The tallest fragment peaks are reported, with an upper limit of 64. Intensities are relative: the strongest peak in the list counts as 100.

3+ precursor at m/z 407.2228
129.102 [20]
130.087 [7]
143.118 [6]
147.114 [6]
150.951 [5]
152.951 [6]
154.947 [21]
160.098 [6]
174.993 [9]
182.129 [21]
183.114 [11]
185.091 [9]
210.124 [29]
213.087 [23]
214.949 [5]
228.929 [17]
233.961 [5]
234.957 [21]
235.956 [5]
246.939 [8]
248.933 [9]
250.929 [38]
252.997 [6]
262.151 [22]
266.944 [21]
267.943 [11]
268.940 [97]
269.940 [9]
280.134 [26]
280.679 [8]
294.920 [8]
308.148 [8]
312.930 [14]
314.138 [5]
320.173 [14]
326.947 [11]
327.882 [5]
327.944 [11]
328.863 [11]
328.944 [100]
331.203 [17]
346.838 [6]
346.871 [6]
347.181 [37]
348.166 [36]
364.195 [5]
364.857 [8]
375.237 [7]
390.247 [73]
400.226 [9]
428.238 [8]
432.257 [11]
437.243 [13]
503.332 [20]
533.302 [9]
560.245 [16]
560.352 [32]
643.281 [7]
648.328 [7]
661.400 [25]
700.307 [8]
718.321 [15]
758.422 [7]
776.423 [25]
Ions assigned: -
Proposed peptide: unidentified
Precursor neutral mass: 1218.647 Da

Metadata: Conditions of this sample: organism: Plasmodium falciparum. Digested with trypsin. Fragmentation type: HCD.